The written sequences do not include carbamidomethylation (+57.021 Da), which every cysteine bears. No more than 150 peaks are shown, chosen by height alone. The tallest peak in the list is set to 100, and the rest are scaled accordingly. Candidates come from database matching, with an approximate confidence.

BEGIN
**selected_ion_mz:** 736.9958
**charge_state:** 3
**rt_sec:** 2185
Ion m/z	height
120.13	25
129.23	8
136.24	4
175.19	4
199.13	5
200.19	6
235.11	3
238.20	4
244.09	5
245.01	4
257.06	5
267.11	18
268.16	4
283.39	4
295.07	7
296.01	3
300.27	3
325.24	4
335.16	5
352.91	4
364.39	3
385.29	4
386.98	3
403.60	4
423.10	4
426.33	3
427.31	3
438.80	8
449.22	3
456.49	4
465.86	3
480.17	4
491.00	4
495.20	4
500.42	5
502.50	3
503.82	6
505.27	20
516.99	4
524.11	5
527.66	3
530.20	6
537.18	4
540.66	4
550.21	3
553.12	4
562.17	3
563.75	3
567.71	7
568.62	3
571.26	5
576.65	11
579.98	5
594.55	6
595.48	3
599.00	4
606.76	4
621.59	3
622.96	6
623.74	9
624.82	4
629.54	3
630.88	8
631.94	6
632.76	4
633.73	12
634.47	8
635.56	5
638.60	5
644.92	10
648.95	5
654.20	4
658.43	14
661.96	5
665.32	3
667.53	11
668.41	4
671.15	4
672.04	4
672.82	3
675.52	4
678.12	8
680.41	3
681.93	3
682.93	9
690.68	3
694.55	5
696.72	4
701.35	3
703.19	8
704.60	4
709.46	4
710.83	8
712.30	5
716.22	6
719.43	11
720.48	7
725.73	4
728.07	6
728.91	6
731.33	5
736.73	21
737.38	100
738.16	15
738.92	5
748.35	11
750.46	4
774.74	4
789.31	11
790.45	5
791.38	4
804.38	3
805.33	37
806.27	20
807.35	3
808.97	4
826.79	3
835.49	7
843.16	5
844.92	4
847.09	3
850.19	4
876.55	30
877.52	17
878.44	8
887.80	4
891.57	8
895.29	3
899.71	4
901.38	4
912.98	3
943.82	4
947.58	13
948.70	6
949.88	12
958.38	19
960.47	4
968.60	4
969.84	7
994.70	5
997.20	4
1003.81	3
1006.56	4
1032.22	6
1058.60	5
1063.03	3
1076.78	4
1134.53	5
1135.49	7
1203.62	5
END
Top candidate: FFDDHKTN(deam)GAQAAGDQGLCR - 0.95
Formula: C92H137N29O33S; Calculated monoisotopic mass: 2207.9654 Da; Explained intensity: 28%; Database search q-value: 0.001; Source protein: Uncharacterized protein (BK022_23385, A0A1S1P0S4); Precursor neutral mass: 2207.966 Da; Order not shown by the fragments: H5-N8, G9-A10, G17-L18
Fragment matches: 805.33 y7, 876.55 y8, 120.13 Imm-F, 806.27 y7 13C, 505.27 y4, 958.38 y18²⁺, 267.11 a2, 877.52 y8 13C, 658.43 b12-H2O²⁺, 947.58 y9, 789.31 b15²⁺, 748.35 y6, 667.53 b12²⁺, 295.07 b2, 948.70 y9 13C, 1134.53 b10, 1203.62 y12, 843.16 y16²⁺, 335.16 y2, 1006.56 b8, 175.19 y1

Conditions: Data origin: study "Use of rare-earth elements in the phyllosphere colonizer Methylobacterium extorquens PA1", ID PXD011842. Sample organism: Methylorubrum extorquens PA1. Recorded for this sample: strain: PA1; material: bacterial cells; setting: in planta (Arabidopsis thaliana phyllosphere). Peptides were produced with trypsin as the protease. Precursors were fragmented using HCD; instrument: Orbitrap Fusion. Low-resolution MS/MS; allow 0.5 m/z on fragment masses.